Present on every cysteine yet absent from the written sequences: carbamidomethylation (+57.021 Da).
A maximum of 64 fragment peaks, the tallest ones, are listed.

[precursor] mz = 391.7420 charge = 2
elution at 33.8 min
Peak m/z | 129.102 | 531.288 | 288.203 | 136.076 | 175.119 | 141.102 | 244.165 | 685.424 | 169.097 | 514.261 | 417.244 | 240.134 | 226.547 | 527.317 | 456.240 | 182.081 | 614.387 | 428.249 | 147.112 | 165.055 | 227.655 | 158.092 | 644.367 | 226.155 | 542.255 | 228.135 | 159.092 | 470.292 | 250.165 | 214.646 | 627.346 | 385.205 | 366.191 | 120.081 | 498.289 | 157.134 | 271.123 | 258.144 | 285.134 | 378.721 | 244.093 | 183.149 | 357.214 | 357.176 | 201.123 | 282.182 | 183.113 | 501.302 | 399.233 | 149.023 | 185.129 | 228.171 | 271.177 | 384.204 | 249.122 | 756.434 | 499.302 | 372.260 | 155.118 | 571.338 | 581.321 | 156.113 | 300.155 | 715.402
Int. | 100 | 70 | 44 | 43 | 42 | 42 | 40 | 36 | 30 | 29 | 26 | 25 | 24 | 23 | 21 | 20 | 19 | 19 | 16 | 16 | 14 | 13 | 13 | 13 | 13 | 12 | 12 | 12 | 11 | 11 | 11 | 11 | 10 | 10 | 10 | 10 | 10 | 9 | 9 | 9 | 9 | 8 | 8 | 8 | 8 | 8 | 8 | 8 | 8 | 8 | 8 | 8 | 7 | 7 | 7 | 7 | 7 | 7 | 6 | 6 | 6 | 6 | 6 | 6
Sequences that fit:
1. PALEKPK (0.99)
Monoisotopic mass: 781.4698 Da
Error: -0.4 ppm
Intensity explained: 29%
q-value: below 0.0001
Source protein: Ferritin (Ferpe_0764, H9UBI8)
Position in protein: 70-76
Organism: Fervidobacterium pennivorans
Cleavage: one end was not made by the enzyme
Annotation: 129.102 y1-H2O, 141.102 a2, 244.165 y2, 685.424 y6, 169.097 b2, 614.387 y5, 147.112 y1, 226.155 y2-H2O, 282.182 b3, 501.302 y4, 372.260 y3

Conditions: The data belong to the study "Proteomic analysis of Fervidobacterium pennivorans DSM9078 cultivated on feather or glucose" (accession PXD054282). Taxonomy: Fervidobacterium pennivorans DSM 9078. Experimental condition: strain: DSM 9078; genome: CP003260. Protease used: trypsin. Measured on Orbitrap Exploris 480.